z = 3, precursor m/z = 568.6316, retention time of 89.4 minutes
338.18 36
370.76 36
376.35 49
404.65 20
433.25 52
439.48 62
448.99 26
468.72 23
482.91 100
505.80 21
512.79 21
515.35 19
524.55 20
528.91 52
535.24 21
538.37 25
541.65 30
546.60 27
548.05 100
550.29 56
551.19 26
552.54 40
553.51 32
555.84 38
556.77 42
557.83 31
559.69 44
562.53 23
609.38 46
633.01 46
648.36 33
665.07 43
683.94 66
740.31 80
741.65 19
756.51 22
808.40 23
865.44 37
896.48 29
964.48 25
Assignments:
338.18  y2
609.38  y4
740.31  y5
370.76  y5^2+
896.48  y7
448.99  y7^2+
528.91  y8^2+
535.24  b3
648.36  b4
808.40  b5
865.44  b6
433.25  b6^2+
964.48  b7
482.91  b7^2+
683.94  b10^2+
756.51  b11-H2O^2+
Candidate: [TMT6plex]-SAFLC[Carbamidomethyl]GVMK[Acetyl]TYR
Match probability: 99%
Modified residues: a TMT 6/10/11-plex tag on the N-terminus, carbamidomethylation on C5 and acetylation on K9
Theoretical neutral mass: 1702.8738 Da
Mass error: -0.5 ppm
Bonds covered: 7 of 11
Precursor neutral mass: 1702.873 Da
Order not shown by the fragments: S1-F3, K9-T10, Y11-R12

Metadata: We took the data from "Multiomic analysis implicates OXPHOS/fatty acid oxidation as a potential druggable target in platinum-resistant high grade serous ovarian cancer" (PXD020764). The sample comes from Homo sapiens. Recorded for this sample: material: cells; health: high grade serous ovarian cancer; extract: acetyl-lysine peptide enrichment (acetylome); multiplexed conditions: cell line pairs (platinum-sensitive and resistant), carboplatin 8 h, 24 h or vehicle, plus bridge channel. Proteins were subjected to digestion with trypsin. Which instrument and fragmentation? Orbitrap Fusion and CID. Fragment m/z values are accurate only to about 0.5.